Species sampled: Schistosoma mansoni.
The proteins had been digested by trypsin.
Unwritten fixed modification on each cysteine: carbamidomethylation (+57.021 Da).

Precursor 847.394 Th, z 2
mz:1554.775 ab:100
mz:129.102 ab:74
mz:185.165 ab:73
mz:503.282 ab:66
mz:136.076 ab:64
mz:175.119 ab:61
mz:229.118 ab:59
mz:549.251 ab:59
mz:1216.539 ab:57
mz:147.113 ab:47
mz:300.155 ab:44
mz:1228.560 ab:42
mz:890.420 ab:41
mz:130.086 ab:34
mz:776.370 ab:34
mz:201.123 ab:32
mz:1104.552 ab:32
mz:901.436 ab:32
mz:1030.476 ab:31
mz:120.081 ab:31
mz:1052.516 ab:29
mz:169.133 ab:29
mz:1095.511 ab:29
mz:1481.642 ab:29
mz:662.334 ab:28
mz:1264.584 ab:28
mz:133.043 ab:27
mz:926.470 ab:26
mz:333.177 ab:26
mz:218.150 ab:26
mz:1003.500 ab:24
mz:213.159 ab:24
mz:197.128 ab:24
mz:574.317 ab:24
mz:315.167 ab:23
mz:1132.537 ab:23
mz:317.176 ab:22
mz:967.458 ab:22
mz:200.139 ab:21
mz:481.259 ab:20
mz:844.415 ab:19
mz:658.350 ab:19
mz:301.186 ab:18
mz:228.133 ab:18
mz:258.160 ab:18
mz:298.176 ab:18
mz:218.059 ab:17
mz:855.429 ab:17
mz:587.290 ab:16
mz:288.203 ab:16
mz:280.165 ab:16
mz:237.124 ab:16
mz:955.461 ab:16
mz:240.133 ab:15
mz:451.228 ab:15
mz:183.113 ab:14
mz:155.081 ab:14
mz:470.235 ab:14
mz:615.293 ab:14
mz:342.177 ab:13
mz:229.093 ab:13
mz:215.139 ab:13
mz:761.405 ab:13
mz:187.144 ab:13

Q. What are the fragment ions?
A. 147.113 -> y1 +K, 218.150 -> y2 +A, 333.177 -> y3 +D, 549.251 -> y5 +SE, 662.334 -> y6 +I, 776.370 -> y7 +N, 890.420 -> y8 +N, 1003.500 -> y9 +L, 1104.552 -> y10 +T, 1264.584 -> y11 +C, 1481.642 -> y13 +GC, 213.159 -> b2 +VI, 129.102 -> y1-H2O, 130.086 -> y1-NH3, 200.139 -> y2-H2O, 201.123 -> y2-NH3, 315.167 -> y3-H2O, 185.165 -> a2, 342.177 -> LNN internal, 133.043 -> immonium C(cam)

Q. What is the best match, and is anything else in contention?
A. VIGCCTLNNISEDAK
Estimated probability: 99%

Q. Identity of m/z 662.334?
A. Peak m/z 662.334 -> y6: the last 6 residues (ISEDAK), charge 1+.